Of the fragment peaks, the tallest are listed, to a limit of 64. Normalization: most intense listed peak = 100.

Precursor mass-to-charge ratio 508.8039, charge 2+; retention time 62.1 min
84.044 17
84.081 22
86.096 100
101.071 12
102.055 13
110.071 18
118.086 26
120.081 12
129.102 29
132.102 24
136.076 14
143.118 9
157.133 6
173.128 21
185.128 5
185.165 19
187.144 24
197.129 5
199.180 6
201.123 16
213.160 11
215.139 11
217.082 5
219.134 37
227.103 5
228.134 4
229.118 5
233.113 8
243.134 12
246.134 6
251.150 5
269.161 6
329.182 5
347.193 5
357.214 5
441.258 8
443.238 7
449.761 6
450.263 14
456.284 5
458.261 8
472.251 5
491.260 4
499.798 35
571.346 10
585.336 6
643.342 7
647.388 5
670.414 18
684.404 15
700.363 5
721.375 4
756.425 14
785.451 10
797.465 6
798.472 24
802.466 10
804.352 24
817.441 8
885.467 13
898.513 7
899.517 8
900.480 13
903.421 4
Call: TLKDIVQTV
Match confidence: 99%
Competing matches: -
Mods: none; Chemical formula: C45H81N11O15; Calculated monoisotopic mass: 1015.5914 Da; Error: +1.9 ppm; Explained intensity: 56%; Source protein: Terminal nucleotidyltransferase 5C (TENT5C, Q5VWP2); Position in protein: 47-55; Observed mass: 1015.593 Da; Order not fixed by the main ion series: T1-L2, K3-D4
Fragment assignments:
imm L/I: 86.10
y2: 219.13
precursor-H2O 2+: 499.80
y1: 118.09
b7: 798.47
a2: 187.14
imm K-NH3: 84.08
int IV-CO: 185.17
b6: 670.41
imm Q-NH3: 84.04
y2-H2O: 201.12
b8 2+: 450.26
imm Q: 101.07
int IV: 213.16
b2: 215.14
y7: 802.47
b5: 571.35
b8-H2O 2+: 441.26
b4: 458.26
b8: 899.52
y8-NH3 2+: 449.76
y3-H2O: 329.18
y3: 347.19
int DI: 229.12
b2-H2O: 197.13
int KDIV: 456.28
int LKD: 357.21
int VQ: 228.13

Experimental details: The sample was taken from Homo sapiens. The sample: run type: fraction series; strain: SK-N-MC expressing HLA-A*02:01; material: cells; health: Ewing sarcoma; treatment: interferon gamma; dose: 100 IU/mL; time: 24 h; extract: HLA class I peptides (bb7.2 immunoprecipitation); fraction: 10. A protease was not used on the sample before the peptides were measured. Instrument used: Orbitrap Fusion. Fragmentation used: HCD.